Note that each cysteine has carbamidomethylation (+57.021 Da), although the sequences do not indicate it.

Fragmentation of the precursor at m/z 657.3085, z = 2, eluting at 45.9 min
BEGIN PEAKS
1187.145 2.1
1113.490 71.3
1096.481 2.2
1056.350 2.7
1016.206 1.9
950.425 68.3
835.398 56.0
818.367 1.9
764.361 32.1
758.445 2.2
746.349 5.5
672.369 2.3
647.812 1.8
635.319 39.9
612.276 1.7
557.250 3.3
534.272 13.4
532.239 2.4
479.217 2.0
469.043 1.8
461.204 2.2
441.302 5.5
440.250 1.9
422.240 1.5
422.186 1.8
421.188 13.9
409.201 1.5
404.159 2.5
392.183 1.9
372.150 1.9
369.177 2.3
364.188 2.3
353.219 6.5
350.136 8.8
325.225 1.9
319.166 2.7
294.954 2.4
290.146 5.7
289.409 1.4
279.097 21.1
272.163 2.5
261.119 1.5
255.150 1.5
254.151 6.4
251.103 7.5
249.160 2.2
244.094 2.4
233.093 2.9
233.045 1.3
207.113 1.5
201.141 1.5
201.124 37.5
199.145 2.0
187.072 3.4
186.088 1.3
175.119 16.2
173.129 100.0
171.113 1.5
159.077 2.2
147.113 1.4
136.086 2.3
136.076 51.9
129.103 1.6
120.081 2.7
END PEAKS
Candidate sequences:
  SLYDAETLMDR	99%
PTMs: none; Elemental formula: C55H88N14O21S; Monoisotopic mass: 1312.5969 Da; Error: +4.2 ppm; Cleavages seen: 9 of 10; Protein's organism: Homo sapiens; Neutral mass: 1312.602 Da; Order taken from the database: S1-L2
Fragment matches: 136.076 = imm. Y, 159.077 = internal DA-CO, 173.129 = a2, 175.119 = y1, 187.072 = internal DA, 201.124 = b2, 251.103 = internal YD-CO, 279.097 = internal YD, 290.146 = y2, 350.136 = internal YDA, 364.188 = b3, 392.183 = internal LYD, 404.159 = y3-NH3, 409.201 = y7-H2O++, 421.188 = y3, 461.204 = b4-H2O, 479.217 = b4, 532.239 = b5-H2O, 534.272 = y4, 557.250 = y9++, 635.319 = y5, 746.349 = y6-H2O, 764.361 = y6, 818.367 = y7-NH3, 835.398 = y7, 950.425 = y8, 1113.490 = y9

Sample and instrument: The sample material stems from Homo sapiens. Fragmentation method: HCD.